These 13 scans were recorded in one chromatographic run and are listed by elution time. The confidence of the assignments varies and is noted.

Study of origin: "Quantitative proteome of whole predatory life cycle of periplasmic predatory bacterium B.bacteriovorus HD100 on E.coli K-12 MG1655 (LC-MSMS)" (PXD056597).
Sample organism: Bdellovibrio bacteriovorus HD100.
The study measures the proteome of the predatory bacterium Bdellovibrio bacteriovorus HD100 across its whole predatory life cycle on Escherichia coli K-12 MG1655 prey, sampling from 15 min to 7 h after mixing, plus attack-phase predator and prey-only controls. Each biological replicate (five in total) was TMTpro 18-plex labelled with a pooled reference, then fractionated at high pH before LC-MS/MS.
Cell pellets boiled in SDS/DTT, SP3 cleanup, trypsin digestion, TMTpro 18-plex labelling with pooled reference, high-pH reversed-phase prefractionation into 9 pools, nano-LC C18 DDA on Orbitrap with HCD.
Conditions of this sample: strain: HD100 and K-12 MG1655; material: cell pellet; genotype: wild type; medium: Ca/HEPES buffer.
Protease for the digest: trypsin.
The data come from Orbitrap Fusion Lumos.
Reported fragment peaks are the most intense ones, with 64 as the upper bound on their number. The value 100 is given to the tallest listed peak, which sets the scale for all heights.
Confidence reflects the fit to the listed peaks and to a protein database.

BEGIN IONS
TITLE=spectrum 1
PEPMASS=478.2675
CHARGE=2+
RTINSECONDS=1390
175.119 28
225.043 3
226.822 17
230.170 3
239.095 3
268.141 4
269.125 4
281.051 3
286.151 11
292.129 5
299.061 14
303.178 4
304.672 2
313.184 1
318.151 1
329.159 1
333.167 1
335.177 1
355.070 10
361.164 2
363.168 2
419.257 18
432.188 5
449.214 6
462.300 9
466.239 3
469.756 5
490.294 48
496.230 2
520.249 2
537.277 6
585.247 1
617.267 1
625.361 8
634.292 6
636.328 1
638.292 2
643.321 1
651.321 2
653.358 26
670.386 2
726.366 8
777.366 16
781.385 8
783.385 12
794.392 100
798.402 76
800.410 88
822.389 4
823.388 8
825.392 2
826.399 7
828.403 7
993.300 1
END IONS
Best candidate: unidentified

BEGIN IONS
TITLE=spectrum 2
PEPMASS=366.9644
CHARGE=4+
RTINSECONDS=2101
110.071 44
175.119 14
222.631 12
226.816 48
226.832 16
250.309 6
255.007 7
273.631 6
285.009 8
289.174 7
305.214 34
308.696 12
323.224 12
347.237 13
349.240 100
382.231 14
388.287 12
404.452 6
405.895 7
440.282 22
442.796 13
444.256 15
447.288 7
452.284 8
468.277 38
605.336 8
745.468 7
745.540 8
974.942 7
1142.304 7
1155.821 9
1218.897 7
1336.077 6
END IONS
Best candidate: no confident match

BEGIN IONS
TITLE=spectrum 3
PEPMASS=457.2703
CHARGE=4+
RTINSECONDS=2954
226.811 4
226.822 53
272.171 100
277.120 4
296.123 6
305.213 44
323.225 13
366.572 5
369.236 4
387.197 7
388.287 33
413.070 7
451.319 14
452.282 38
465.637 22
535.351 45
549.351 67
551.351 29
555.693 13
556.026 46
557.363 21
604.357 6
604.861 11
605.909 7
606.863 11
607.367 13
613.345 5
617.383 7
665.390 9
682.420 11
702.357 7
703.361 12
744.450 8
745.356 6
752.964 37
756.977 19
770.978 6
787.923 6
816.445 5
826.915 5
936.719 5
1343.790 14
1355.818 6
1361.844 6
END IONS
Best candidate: none found

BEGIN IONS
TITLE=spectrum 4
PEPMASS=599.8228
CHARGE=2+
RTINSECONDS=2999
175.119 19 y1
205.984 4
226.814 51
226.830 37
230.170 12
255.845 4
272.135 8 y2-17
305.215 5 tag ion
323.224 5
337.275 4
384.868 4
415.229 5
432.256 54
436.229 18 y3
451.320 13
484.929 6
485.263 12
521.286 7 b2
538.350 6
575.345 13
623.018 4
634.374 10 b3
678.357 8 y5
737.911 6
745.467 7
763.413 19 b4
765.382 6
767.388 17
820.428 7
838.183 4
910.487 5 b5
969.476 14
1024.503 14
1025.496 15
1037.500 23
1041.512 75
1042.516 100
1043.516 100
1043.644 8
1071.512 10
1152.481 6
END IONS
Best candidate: [+304.2071]-SELEFNR (55%) / other (45%)

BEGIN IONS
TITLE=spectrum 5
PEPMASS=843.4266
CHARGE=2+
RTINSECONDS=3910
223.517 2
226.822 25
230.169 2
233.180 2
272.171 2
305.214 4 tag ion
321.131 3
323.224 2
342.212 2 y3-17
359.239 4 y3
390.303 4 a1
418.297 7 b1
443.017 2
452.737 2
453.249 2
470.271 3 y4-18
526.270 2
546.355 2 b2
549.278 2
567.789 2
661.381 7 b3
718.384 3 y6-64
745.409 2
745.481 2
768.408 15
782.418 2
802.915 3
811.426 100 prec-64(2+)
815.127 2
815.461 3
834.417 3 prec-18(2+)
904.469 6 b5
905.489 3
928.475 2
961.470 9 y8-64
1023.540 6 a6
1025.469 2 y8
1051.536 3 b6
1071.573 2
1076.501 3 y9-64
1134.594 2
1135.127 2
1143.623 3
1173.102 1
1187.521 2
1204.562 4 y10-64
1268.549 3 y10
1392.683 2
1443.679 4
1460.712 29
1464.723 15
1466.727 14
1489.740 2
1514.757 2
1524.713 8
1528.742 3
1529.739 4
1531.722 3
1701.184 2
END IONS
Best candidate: [+304.2071]-LQDNEFM[+15.9949]EALR (90%)

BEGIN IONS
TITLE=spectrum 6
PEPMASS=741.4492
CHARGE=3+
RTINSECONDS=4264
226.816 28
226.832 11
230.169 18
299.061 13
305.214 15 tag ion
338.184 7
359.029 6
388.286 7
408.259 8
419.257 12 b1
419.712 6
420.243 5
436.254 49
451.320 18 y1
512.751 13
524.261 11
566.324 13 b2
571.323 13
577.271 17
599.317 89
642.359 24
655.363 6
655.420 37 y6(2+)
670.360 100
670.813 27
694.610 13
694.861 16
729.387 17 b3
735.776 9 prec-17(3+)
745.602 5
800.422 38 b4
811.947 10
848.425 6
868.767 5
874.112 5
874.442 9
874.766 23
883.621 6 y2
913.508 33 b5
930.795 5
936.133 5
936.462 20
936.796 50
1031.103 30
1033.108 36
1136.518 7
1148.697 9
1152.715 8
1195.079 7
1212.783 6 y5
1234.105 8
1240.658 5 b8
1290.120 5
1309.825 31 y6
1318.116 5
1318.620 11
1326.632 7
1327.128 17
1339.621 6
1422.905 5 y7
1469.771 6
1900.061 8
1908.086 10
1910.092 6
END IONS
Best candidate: [+304.2071]-NFYALPTEVK[+304.2071]K[+304.2071] (99%)

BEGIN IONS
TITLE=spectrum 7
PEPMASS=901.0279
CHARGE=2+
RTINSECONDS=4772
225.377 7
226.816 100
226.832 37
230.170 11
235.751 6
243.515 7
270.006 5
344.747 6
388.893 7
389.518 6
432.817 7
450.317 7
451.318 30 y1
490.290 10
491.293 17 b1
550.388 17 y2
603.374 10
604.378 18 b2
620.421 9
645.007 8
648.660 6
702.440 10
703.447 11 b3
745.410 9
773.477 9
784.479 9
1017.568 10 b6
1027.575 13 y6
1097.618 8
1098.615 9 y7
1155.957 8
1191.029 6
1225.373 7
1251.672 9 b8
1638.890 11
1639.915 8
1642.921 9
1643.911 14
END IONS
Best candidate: [+304.2071]-WLVANEYAVK[+304.2071] (99%)

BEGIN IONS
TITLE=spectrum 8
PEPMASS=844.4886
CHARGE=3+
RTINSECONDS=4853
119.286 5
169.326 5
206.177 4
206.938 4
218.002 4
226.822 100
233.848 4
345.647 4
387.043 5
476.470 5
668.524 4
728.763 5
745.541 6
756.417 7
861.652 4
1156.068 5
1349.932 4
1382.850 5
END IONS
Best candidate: no reliable match

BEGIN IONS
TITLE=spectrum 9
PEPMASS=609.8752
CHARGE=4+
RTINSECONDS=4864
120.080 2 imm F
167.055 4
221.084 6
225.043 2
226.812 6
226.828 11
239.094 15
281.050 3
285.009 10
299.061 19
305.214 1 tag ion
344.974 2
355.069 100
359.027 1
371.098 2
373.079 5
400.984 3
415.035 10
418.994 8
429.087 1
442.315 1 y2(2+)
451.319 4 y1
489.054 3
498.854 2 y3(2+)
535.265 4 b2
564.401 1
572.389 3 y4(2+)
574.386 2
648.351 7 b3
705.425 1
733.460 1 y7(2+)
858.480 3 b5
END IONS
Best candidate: [+304.2071]-DDIPLLANHFLK[+304.2071]K[+304.2071] (85%) / other (15%)

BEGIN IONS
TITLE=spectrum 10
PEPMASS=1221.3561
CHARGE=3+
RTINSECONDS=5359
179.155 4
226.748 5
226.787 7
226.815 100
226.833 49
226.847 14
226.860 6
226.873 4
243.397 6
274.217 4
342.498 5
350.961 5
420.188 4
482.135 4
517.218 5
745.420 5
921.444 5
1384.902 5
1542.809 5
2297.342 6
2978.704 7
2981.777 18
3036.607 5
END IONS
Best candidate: no reliable match

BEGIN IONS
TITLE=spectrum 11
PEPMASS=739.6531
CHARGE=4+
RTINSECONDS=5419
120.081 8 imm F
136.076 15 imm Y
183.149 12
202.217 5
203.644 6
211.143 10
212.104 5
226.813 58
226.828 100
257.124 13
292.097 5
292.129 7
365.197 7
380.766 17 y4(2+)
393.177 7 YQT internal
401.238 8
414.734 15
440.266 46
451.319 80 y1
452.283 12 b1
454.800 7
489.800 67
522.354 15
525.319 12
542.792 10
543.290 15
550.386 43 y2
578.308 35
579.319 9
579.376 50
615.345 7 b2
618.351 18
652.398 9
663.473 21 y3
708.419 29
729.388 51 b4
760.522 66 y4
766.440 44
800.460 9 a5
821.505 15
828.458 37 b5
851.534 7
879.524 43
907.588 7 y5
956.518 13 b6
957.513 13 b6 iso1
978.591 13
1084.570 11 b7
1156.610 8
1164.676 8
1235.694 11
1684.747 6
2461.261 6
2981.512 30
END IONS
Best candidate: [+304.2071]-FYGGVQQAMYQTELQFPLVK[+304.2071] (99%)
Probably mixed in: [+304.2071]-LFSNLVADAYLEGAK[+304.2071] (3+, m/z 740.42): y2 522.35, y3 579.38, b3 652.40, y4 708.42, b4 766.44, y5 821.51, b5 879.52, b6 978.59, b9 1235.69

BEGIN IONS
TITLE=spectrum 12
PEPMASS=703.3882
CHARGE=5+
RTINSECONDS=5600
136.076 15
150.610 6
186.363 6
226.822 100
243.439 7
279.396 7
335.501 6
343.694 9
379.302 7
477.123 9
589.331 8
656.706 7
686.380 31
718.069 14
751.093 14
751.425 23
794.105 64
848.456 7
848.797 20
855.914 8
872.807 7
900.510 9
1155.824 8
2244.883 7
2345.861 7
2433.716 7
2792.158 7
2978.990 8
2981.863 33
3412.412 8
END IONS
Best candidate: none found

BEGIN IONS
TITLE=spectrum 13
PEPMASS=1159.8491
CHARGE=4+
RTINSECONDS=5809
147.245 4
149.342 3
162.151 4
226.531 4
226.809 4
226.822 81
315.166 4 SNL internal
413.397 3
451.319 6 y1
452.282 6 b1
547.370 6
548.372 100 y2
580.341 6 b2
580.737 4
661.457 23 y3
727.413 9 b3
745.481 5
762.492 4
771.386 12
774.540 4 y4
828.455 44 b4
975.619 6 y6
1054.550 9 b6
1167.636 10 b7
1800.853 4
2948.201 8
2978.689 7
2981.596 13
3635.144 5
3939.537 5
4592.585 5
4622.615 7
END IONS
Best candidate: [+304.2071]-FQFTPELGDNSQMTFQTGGDSPGGVISSITGTVSNLLPK[+304.2071] (90%)